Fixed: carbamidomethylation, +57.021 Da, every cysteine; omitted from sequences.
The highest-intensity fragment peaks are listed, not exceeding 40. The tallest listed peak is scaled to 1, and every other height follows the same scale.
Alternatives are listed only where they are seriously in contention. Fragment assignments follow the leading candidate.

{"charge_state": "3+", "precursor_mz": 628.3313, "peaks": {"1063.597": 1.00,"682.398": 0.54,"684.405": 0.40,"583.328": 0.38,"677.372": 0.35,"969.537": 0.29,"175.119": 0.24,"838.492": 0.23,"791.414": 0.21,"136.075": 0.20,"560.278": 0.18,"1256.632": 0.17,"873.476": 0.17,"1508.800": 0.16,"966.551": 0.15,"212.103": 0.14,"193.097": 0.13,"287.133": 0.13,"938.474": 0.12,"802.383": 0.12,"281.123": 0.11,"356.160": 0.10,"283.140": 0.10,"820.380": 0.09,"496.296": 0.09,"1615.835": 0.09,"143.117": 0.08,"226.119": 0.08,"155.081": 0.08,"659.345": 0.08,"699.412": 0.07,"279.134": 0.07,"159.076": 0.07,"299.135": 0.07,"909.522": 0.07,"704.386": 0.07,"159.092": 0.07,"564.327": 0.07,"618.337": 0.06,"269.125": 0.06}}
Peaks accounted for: 175.119 is y1 +R, 496.296 is y4 +AIH, 583.328 is y5 +S, 682.398 is y6 +V, 838.492 is y8 +GV, 909.522 is y9 +A, 966.551 is y10 +G, 1063.597 is y11 +P, 618.337 is y13^2+ +TA, 212.103 is b2 +NP, 299.135 is b3 +S, 820.380 is b8, 281.123 is b3-H2O, 802.383 is b8-H2O, 155.081 is int PG, 159.076 is int SA, 226.119 is int APG, 283.140 is int PGAG, 136.075 is immonium Y
ID: NPSVSYTAPGAGVVSAIHR
ID confidence: very high
Mods: none
Calculated monoisotopic mass: 1881.9697 Da
Error: +1.3 ppm
Explained intensity: 55%
Cleavages seen: 11 of 18
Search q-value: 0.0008
Protein match: Na(+)-translocating NADH-quinone reductase subunit A (nqrA, Q9HZK6)
Location: 63-81
Order not shown by the fragments: N1-P2, V4-Y6, T7-A8, G12-V13, A16-H18

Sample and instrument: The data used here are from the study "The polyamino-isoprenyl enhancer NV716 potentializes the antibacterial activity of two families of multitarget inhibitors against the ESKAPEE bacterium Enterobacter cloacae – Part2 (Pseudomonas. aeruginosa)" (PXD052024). Sample origin: Pseudomonas aeruginosa BWHPSA046. Recorded for this sample: strain: PAO1; material: total cell lysate; extract: streptavidin enrichment of desthiobiotin-clicked proteins. Digestion protease: trypsin. For these measurements the instrument was Q Exactive Plus. These are deconvoluted peaks, so an ion of higher charge, the precursor included, can appear at its 1+ m/z.